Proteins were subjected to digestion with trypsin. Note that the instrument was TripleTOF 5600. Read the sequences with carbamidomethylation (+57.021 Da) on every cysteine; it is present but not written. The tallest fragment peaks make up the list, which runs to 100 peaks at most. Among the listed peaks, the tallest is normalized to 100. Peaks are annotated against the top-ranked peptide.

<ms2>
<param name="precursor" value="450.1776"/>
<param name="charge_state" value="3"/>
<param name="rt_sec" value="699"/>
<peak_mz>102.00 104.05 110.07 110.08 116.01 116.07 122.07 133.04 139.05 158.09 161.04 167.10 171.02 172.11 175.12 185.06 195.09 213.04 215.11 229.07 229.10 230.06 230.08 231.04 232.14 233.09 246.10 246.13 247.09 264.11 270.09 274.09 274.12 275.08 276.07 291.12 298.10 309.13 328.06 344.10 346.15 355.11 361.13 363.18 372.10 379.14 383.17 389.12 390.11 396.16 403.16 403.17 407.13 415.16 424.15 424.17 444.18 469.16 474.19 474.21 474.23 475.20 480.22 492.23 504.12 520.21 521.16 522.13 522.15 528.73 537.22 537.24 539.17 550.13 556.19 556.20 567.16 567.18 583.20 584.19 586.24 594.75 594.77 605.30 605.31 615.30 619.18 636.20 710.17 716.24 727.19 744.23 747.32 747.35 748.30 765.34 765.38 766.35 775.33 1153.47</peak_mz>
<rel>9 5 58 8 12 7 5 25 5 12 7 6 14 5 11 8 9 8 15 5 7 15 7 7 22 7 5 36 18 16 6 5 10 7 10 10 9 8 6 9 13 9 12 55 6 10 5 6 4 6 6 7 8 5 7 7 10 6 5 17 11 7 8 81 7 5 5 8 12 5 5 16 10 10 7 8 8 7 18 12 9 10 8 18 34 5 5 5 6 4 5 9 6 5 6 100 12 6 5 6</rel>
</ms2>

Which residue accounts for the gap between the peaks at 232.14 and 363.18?
With a residue mass of 131.04, methionine (M) matches the gap of 131.04.

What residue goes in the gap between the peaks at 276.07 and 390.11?
The separation is 114.04, consistent with asparagine (N) at residue mass 114.04.

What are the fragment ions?
104.05 imm. M, 133.04 a1, 158.09 y1-NH3, 167.10 internal-GH-CO, 175.12 y1, 195.09 internal-GH, 215.11 y2-NH3, 232.14 y2, 246.13 internal-CI-CO, 274.12 internal-CI, 276.07 b2, 298.10 internal-HC, 309.13 internal-NGH, 346.15 y3-NH3, 363.18 y3, 372.10 b3-H2O, 383.17 y6 2+, 390.11 b3, 444.18 prec-H2O 3+, 469.16 internal-NGHC, 474.21 y4-H2O, 475.20 y4-NH3, 492.23 y4, 528.73 y9-NH3 2+, 537.24 y9 2+, 556.19 a5, 567.16 b5-NH3, 584.19 b5, 586.24 y10-NH3 2+, 594.75 y10 2+, 605.31 y5, 727.19 b6-NH3, 744.23 b6, 747.32 y6-H2O, 765.34 y6

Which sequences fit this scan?
CDNGHCIEMGR
Chance of being right: 99%
Lower-ranked matches: none close